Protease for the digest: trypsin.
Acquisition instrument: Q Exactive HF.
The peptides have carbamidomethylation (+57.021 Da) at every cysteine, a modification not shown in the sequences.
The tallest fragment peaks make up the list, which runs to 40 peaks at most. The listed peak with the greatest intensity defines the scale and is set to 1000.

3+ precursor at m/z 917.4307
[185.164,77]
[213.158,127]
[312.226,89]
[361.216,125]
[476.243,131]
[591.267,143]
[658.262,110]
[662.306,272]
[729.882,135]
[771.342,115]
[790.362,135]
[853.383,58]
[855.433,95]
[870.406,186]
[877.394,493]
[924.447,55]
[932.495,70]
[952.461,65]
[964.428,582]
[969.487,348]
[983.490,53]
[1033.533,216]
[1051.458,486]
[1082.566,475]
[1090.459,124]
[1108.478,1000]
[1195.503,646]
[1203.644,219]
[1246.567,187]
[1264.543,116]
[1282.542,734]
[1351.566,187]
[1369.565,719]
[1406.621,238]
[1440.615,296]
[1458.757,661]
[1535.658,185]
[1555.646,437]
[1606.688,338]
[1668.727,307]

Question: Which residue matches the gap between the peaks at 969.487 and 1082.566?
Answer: The match is leucine or isoleucine (L/I): gap 113.079, residue mass 113.084.

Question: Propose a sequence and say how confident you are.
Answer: VIVLDEADNILDASSSGSSSQADDSVR [confident]

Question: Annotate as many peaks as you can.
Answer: 361.216: y3 | 476.243: y4 | 591.267: y5 | 662.306: y6 | 790.362: y7 | 877.394: y8 | 964.428: y9 | 1051.458: y10 | 1108.478: y11 | 1195.503: y12 | 1282.542: y13 | 1369.565: y14 | 1440.615: y15 | 1555.646: y16 | 1668.727: y17 | 213.158: b2 | 312.226: b3 | 855.433: b8 | 969.487: b9 | 1082.566: b10 | 1090.459: y11-H2O | 1264.543: y13-H2O | 1351.566: y14-H2O | 952.461: b9-NH3 | 185.164: a2

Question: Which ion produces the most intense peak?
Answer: At m/z 1108.478 the ion is y11, which denotes the last 11 residues (GSSSQADDSVR), charge 1+.

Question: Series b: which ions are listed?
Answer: b2, b3, b8, b9 and b10.

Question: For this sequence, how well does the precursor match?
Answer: The theoretical value, m/z 917.4369, yields a relative error of -6.8 ppm.